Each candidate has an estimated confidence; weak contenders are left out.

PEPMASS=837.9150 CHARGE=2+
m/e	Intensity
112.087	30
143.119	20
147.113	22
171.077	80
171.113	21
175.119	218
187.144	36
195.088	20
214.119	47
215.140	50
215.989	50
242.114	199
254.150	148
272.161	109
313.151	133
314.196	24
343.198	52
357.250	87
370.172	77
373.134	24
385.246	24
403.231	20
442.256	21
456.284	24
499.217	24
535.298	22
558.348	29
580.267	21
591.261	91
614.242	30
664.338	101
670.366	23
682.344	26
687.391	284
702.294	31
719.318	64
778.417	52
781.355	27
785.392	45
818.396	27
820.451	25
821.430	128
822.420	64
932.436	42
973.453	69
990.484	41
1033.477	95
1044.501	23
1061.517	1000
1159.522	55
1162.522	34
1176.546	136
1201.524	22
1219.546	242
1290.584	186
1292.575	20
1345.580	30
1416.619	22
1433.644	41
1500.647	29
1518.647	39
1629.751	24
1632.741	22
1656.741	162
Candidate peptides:
* LTGLAGETNVQGEEQ[+0.9840]K [0.95]
Mods: deamidation on Q15
Elemental formula: C69H115N19O29
Calculated monoisotopic mass: 1673.8108 Da
Share of listed intensity explained: 28%
Cleavages seen: 11 of 15
Species: Brachypodium distachyon
Peak assignments: y1 147.113, a2 187.144, b2 215.140, b3-H2O 254.150, b3 272.161, int TGLA 343.198, a4 357.250, b4 385.246, b5 456.284, y5 591.261, y6-NH3 702.294, y6 719.318, y7 818.396, y8 932.436, y9 1033.477, y10 1162.522, y11-H2O 1201.524, y11 1219.546, y12 1290.584

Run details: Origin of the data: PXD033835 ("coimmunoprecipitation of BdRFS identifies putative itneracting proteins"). Organism(s): Brachypodium distachyon. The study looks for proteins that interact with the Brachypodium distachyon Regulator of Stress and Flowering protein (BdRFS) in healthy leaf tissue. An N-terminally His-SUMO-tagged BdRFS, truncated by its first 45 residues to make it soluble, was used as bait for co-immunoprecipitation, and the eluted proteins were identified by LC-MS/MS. Conditions of this sample: material: leaf; health: healthy; extract: co-immunoprecipitation eluate, in-gel trypsin digest. Protein digestion was performed with trypsin. The instrument was Q Exactive HF. Fragment peaks have been charge-reduced to 1+ wherever their charge could be determined.